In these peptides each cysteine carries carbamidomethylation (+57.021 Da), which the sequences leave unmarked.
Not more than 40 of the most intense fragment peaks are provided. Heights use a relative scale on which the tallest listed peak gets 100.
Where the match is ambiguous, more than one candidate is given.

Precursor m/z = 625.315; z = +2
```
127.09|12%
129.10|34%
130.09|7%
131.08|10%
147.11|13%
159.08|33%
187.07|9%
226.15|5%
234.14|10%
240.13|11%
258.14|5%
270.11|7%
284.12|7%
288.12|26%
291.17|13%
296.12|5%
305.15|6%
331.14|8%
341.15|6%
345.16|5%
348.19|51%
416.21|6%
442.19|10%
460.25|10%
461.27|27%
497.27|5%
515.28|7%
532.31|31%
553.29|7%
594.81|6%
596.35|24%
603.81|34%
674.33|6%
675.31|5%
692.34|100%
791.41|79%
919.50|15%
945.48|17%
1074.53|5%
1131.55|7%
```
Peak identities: 692.34 is y7 | 791.41 is y8 | 348.19 is y4 | 129.10 is y1-H2O | 159.08 is int GE-CO | 532.31 is y6 | 461.27 is y5 | 919.50 is y9 | 291.17 is y3 | 147.11 is y1 | 234.14 is y2 | 460.25 is y9++ | 442.19 is b4-NH3 | 187.07 is int GE | 331.14 is int VCA | 515.28 is y6-NH3 | 130.09 is y1-NH3 | 553.29 is y11++ | 674.33 is y7-H2O | 675.31 is y7-NH3 | 258.14 is y6-NH3++ | 345.16 is int CAL
Match: [Carbamyl]-TGEKVCALGGSK
Match probability: 98%
Molecular formula: C50H88N16O19S | Order not shown by the fragments: G2-E3

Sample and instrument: The sample originates from Homo sapiens. Sample details: clinical group: histologically normal; time: adult; material: CD4+ T cells; extract: basic reversed-phase peptide fractionation; method: basic reversed-phase fractionation, LTQ Orbitrap Elite; fraction: 22. The proteins underwent trypsin digestion. The fragments were produced by HCD.